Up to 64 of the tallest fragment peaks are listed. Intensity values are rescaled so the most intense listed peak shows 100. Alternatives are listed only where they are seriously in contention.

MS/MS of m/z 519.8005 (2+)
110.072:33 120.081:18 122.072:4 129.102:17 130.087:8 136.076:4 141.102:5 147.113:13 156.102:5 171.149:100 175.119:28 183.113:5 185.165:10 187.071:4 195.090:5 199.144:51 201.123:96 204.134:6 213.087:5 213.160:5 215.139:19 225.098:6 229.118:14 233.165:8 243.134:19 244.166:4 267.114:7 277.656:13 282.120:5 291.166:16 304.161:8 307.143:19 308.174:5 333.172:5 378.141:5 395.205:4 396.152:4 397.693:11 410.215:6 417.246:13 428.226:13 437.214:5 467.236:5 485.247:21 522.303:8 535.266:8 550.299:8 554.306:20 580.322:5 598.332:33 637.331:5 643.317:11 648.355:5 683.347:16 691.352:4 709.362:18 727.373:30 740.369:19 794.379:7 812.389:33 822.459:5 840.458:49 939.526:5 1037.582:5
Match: VVIELGHSGK
Confidence: 99%
Could also be: none in contention
Theoretical neutral mass: 1037.5869 Da
Mass error: -0.5 ppm
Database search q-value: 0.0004
Stretches of unproven order: none
Matched peaks:
m/z 147.113: y1
m/z 204.134: y2
m/z 291.166: y3
m/z 428.226: y4
m/z 485.247: y5
m/z 598.332: y6
m/z 727.373: y7
m/z 840.458: y8
m/z 939.526: y9
m/z 199.144: b2
m/z 129.102: y1-H2O
m/z 130.087: y1-NH3
m/z 410.215: y4-H2O
m/z 467.236: y5-H2O
m/z 580.322: y6-H2O
m/z 709.362: y7-H2O
m/z 171.149: a2
m/z 185.165: int. VI-CO
m/z 195.090: int. GH
m/z 213.160: int. VI
m/z 215.139: int. IE-CO
m/z 225.098: int. HS
m/z 243.134: int. IE
m/z 282.120: int. GHS
m/z 308.174: int. LGH
m/z 395.205: int. LGHS
m/z 437.214: int. ELGH
m/z 110.072: imm H

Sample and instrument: The study's record names Spodoptera frugiperda and Trichoplusia ni. Sample conditions: strain: Sf21; material: cells; extract: tryptic peptides, high pH reversed-phase prefractionated; method: MaxQuant Andromeda peak list, HCD FTMS. The digest was prepared with trypsin. The software merged each recognised isotope cluster into one peak at charge 1.